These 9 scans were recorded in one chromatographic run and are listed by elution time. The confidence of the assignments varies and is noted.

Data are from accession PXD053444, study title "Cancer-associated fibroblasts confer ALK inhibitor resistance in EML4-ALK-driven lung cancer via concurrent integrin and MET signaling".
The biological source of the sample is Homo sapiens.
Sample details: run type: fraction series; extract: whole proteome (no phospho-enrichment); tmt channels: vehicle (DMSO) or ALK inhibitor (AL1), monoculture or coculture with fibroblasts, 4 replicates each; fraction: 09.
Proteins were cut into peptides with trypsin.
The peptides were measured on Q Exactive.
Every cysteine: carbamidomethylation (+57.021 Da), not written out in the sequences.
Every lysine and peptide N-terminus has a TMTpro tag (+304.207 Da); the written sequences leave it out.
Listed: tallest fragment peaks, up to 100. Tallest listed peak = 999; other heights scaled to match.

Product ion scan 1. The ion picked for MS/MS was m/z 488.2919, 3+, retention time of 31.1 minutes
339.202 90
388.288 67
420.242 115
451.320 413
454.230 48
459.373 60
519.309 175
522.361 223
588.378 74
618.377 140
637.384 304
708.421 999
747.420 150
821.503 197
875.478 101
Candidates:
#1 DVVEQHK	0.90
Intensity explained: 37%; Backbone bonds with an ion: 6 of 6; Residues whose order the peaks leave open: none
Assignments:
* 420.24 = b1
* 451.32 = y1
* 519.31 = b2
* 588.38 = y2
* 618.38 = b3
* 747.42 = b4
* 875.48 = b5

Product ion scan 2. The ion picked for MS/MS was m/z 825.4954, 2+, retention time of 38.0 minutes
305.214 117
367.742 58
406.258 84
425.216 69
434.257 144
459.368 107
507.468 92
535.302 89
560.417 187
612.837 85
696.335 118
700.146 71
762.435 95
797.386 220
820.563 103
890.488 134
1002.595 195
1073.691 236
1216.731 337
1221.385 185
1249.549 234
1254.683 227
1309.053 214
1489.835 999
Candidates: not identified

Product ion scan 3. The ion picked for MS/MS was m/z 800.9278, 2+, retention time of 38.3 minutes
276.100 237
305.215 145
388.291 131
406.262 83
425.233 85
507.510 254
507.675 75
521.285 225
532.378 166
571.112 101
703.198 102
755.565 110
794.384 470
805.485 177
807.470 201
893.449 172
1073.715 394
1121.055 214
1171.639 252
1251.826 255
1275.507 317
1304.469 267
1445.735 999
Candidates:
#1 TDASDVKPC	0.85
Intensity explained: 28%; Backbone bonds with an ion: 5 of 8; Residues whose order the peaks leave open: A3-D5, P8-C9
Assignments:
* 276.10 = y2
* 305.22 = cleaved tag
* 406.26 = b1
* 521.29 = b2
* 794.38 = b5
* 807.47 = y4
* 893.45 = b6

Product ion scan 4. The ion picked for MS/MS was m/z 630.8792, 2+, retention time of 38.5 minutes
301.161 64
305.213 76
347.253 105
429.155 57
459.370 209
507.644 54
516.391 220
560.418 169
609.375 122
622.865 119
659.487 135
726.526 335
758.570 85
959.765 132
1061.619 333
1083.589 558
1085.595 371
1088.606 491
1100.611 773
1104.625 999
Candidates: no peptide assigned

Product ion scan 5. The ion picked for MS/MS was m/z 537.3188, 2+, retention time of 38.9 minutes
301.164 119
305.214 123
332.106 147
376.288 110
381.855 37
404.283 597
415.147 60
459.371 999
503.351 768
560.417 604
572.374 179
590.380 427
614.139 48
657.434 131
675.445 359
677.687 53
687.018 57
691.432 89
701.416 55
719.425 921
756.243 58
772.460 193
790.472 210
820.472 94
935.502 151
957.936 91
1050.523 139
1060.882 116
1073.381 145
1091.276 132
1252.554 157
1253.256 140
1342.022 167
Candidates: unidentified

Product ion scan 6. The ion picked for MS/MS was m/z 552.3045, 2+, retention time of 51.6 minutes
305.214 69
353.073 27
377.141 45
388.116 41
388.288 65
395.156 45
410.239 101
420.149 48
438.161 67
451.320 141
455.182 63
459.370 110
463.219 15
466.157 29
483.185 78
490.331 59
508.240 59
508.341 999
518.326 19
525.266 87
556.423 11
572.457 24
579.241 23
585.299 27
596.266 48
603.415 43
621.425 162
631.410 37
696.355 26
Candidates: no reliable match

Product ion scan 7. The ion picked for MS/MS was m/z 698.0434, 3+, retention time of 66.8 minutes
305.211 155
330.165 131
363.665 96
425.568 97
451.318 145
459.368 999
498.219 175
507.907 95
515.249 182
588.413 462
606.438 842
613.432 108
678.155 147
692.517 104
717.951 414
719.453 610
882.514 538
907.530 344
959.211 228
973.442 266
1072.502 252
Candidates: unknown

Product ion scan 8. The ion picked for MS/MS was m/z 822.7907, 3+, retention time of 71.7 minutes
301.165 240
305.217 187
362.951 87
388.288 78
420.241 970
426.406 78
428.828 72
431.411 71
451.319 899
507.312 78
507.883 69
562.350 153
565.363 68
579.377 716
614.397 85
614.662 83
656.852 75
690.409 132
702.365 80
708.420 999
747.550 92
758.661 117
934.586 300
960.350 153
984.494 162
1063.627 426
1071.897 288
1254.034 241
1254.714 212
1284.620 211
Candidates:
#1 DIRDLLEEDELLEQK	0.90
Intensity explained: 63%; Backbone bonds with an ion: 6 of 14; Residues whose order the peaks leave open: I2-D9
Assignments:
* 420.24 = b1
* 451.32 = y1
* 562.35 = y2-17
* 579.38 = y2
* 690.41 = y3-18
* 702.37 = b9(2+)
* 708.42 = y3
* 934.59 = y5
* 1063.63 = y6

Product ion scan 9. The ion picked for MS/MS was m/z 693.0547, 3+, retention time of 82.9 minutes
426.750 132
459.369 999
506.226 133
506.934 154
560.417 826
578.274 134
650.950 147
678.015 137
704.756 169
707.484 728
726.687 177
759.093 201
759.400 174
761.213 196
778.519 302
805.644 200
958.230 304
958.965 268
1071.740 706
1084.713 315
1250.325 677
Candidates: no reliable match